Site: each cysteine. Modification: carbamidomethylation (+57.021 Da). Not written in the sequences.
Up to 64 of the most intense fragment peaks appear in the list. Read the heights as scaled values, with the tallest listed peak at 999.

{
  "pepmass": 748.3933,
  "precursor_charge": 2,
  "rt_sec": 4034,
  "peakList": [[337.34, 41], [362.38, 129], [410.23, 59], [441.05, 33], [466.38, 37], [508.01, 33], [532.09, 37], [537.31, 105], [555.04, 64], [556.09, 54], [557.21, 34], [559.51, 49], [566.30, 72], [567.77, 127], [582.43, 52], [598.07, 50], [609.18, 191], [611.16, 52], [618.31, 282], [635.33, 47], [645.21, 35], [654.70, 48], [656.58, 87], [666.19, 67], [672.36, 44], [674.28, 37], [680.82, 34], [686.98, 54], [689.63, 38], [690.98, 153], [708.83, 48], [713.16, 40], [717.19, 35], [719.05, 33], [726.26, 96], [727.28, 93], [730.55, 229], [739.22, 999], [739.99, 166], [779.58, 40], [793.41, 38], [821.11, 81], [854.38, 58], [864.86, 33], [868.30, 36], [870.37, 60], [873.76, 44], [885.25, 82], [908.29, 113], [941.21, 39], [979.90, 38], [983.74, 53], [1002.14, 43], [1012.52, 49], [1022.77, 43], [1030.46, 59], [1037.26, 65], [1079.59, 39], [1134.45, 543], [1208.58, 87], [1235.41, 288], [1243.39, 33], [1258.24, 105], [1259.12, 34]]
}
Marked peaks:
441.05: b4-H2O
537.31: y5
567.77: y10 2+
609.18: y11-H2O 2+
618.31: y11 2+
666.19: y6
717.19: b6
739.22: precursor-H2O 2+
908.29: y8
941.21: b8-H2O
1030.46: b9
1037.26: y9
1134.45: y10
1235.41: y11
1258.24: b11
1259.12: b11 iso1
Suggested sequence: IFTPEELEAEVGR(+6) (confidence 99%)
Chemical formula: C60[13C]6H104N16O23; Calculated monoisotopic mass: 1494.7662 Da; Explained intensity: 52%; Source protein: Heat shock 70 kDa protein 13 (Hspa13, Q8BM72); Residues: 106-118; Species: Mus musculus; Neutral mass: 1494.772 Da; Stretches of unproven order: I1-F2, E10-V11, G12-R13

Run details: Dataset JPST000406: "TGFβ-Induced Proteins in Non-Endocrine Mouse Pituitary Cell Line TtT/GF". Species of origin: Mus musculus. The sample: strain: TtT/GF; material: cultured cells; silac mix: vehicle (light) and SB431542 TGFβ receptor I inhibitor (heavy); fraction: fraction 2. Proteins were cut into peptides with trypsin. Source instrument: LTQ Orbitrap. Expect fragment mass errors of up to 0.5 m/z.